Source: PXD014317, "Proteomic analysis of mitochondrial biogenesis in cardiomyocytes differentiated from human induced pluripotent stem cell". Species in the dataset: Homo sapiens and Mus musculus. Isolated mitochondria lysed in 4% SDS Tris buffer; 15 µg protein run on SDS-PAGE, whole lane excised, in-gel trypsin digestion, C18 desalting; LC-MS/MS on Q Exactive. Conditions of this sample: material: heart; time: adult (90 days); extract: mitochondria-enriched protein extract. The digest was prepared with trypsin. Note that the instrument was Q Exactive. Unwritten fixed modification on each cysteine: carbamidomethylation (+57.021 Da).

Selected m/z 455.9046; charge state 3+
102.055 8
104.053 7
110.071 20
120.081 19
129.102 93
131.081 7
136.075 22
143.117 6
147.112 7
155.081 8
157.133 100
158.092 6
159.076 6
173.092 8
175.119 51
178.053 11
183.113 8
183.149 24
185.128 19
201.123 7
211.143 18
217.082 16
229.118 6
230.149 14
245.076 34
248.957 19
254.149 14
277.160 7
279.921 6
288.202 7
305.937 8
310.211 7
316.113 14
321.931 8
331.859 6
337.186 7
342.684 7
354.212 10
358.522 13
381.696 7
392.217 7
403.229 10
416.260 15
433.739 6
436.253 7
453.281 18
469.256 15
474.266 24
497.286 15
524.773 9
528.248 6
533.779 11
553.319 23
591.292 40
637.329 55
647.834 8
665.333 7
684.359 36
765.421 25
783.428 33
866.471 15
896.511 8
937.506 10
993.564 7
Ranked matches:
- ALDEATKYALDR, 0.99
Modified residues: none
Calculated monoisotopic mass: 1364.6936 Da
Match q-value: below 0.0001
Protein: Medium-chain specific acyl-CoA dehydrogenase, mitochondrial (Acadm, P45952)
Protein positions: 295-306
Observed mass: 1364.692 Da
Order not shown by the fragments: L10-D11
Peak labels:
Imm-E 102.055
Imm-Y 136.075
a(2) 157.133
y(1)-NH3 158.092
y(1) 175.119
b(2) 185.128
int. DEA 316.113
y(3) 403.229
y(7) 2+ 433.739
y(8) 2+ 469.256
y(4) 474.266
y(9)-H2O 2+ 524.773
y(9) 2+ 533.779
y(10) 2+ 591.292
y(5) 637.329
y(11) 2+ 647.834
y(6) 765.421
y(7) 866.471
y(8) 937.506
Likely interfering peptide: KAPGVM(+15.99)DNPLVMHQLR, charge 4, m/z 456.24; its peaks: y(2) 288.202, b(4) 354.212, y(3) 416.260, b(5) 453.281, y(4) 553.319, y(5) 684.359, y(6) 783.428, y(7) 896.511, y(8) 993.564